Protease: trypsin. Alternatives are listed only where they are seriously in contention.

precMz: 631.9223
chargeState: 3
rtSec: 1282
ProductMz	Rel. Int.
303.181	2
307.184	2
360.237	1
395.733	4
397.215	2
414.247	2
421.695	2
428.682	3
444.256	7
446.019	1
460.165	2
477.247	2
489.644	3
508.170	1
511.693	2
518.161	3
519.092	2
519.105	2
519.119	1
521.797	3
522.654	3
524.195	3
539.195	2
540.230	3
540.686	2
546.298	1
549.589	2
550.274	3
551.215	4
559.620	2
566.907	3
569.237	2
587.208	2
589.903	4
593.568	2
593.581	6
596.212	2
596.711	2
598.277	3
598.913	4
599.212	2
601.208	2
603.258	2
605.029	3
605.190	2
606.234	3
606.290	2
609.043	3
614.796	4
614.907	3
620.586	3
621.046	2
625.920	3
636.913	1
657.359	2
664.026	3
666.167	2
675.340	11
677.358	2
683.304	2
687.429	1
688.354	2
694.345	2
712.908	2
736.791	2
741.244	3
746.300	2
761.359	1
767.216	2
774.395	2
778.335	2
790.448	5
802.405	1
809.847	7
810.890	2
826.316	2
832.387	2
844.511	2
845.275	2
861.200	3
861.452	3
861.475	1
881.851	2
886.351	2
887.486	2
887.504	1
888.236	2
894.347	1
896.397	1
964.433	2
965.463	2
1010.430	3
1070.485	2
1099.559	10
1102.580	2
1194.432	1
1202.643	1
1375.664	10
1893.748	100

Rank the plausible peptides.
- DC(+57.02)Y(+79.97)FETHSVEDAGRK (very strong, 99%)

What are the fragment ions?
360.237 = y3, 414.247 = y4-NH3, 519.092 = b3, 540.230 = y13^3+, 546.298 = y5, 550.274 = y10^2+, 593.581 = y14^3+, 601.208 = b9-H2O^2+, 606.290 = y11-NH3^2+, 614.796 = y11^2+, 625.920 = precursor-H2O^3+, 666.167 = b4, 675.340 = y6, 774.395 = y7, 809.847 = y13^2+, 861.452 = y8, 1099.559 = y10, 1375.664 = y12, 1893.748 = precursor